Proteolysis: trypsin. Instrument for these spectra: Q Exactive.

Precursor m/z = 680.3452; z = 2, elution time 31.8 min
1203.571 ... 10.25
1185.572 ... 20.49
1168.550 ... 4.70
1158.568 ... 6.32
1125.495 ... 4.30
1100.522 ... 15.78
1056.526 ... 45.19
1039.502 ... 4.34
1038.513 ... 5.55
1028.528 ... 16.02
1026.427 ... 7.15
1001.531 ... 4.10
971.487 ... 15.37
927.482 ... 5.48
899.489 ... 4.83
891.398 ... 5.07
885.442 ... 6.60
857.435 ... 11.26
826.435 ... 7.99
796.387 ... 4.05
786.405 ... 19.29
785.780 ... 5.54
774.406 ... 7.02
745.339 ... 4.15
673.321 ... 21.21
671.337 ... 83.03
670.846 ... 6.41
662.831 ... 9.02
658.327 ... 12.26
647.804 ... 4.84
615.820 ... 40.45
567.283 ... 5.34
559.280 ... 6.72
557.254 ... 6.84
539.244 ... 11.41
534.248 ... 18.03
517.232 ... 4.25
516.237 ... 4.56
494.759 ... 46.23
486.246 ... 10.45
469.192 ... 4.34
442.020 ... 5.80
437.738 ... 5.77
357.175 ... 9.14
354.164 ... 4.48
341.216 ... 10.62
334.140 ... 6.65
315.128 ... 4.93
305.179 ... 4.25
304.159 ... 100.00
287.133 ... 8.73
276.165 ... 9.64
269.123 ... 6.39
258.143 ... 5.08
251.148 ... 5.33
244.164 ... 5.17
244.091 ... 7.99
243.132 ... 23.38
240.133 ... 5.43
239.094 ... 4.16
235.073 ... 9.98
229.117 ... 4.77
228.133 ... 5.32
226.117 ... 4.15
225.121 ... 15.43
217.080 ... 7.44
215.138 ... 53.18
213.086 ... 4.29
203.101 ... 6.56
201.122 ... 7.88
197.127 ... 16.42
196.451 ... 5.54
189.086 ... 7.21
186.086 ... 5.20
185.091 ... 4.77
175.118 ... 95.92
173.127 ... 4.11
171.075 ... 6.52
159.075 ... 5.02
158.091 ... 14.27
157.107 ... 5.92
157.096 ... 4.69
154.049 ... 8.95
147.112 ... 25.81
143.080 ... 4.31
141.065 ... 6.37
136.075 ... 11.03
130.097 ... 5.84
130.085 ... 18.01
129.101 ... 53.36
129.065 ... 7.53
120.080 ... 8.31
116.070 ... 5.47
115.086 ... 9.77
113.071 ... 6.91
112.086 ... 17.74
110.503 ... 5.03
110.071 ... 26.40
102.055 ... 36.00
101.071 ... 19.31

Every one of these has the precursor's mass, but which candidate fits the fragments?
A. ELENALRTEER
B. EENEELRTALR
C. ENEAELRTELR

Choose A, ELENALRTEER.

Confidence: 0.99
Labelled peaks:
| m/z | ion |
|---|---|
| 102.055 | a1 |
| 112.086 | R-NH3 immonium |
| 157.107 | y1-H2O |
| 158.091 | y1-NH3 |
| 175.118 | y1 |
| 186.086 | internal NA |
| 215.138 | a2 |
| 225.121 | b2-H2O |
| 243.132 | b2 |
| 244.091 | internal EN |
| 287.133 | y2-NH3 |
| 304.159 | y2 |
| 315.128 | internal ENA |
| 354.164 | b3-H2O |
| 357.175 | internal LEN |
| 437.738 | y7++ |
| 469.192 | b4-NH3 |
| 486.246 | y8-NH3++ |
| 494.759 | y8++ |
| 516.237 | y4-H2O |
| 534.248 | y4 |
| 539.244 | b5-H2O |
| 557.254 | b5 |
| 559.280 | y9++ |
| 615.820 | y10++ |
| 671.337 | prec-H2O++ |
| 673.321 | y5-NH3 |
| 786.405 | y6-NH3 |
| 826.435 | b7 |
| 857.435 | y7-NH3 |
| 899.489 | a8 |
| 927.482 | b8 |
| 971.487 | y8-NH3 |
| 1028.528 | a9 |
| 1038.513 | b9-H2O |
| 1039.502 | b9-NH3 |
| 1056.526 | b9 |
| 1100.522 | y9-NH3 |
| 1168.550 | b10-NH3 |
| 1185.572 | b10 |